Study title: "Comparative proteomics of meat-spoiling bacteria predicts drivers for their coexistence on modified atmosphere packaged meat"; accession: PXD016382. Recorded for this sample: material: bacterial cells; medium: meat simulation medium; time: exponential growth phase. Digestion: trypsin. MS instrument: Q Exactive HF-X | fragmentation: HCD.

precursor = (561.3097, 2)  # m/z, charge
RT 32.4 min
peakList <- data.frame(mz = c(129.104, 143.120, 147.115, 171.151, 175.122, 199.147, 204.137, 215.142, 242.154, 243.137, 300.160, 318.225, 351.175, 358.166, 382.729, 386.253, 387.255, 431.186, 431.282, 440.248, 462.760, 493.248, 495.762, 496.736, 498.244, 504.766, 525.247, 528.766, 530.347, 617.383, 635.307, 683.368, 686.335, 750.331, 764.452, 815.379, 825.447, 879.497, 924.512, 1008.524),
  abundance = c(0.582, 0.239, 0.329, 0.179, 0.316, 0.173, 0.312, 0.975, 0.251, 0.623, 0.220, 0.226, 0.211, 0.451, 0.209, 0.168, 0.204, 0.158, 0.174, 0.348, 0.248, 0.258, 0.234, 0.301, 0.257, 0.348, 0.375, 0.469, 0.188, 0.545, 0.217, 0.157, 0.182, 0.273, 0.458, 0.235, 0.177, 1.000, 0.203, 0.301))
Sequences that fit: {"LEDFSVQKR": "99%"}
Calculated mass: 1120.5877 Da
Bonds covered: 7 of 8
Measured neutral mass: 1120.605 Da
Residues whose order the peaks leave open: Q7-K8
Marked peaks: 175.122 is y1, 215.142 is a2, 243.137 is b2, 358.166 is b3, 382.729 is y6 2+, 431.282 is y3, 440.248 is y7 2+, 495.762 is y8-H2O 2+, 504.766 is y8 2+, 530.347 is y4, 617.383 is y5, 764.452 is y6, 1008.524 is y8
Another precursor seems to contribute: AGLEDHFM[+15.9949]GK, charge 2, m/z 560.77; its peaks: 147.115 is y1, 204.137 is y2, 242.154 is b3, 351.175 is y3, 498.244 is y4, 635.307 is y5, 750.331 is y6